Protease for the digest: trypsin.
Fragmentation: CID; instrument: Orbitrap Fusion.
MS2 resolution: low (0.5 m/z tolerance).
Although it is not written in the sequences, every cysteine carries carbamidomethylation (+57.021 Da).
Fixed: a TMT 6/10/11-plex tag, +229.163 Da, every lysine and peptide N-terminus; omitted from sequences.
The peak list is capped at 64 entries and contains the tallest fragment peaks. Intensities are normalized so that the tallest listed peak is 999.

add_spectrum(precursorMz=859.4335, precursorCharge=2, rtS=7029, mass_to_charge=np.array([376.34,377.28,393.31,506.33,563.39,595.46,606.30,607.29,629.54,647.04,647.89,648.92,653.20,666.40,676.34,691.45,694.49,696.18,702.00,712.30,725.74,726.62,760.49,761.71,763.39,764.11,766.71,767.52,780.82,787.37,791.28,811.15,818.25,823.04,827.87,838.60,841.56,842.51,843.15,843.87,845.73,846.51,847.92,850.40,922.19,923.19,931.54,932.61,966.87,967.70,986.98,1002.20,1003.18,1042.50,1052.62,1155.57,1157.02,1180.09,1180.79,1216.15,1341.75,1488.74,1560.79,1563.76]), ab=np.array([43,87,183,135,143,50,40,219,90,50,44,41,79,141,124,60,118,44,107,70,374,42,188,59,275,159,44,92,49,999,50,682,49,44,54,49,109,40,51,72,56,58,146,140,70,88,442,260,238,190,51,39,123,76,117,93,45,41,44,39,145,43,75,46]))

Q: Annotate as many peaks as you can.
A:
m/z 377.28: b1
m/z 563.39: b2
m/z 595.46: y5
m/z 666.40: y6
m/z 676.34: b3
m/z 763.39: b4
m/z 850.40: prec-H2O 2+
m/z 1042.50: y9
m/z 1052.62: b6
m/z 1155.57: y10
m/z 1180.79: b8
m/z 1341.75: y11

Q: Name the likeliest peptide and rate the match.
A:
1) FWISCEAGTYVR - almost certain

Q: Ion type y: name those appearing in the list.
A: y5, y6, y9, y10 and y11.

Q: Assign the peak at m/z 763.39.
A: m/z 763.39 is identified as b4, representing the first 4 residues (FWIS), charge 1+.

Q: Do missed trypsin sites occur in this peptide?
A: Missed cleavages: none.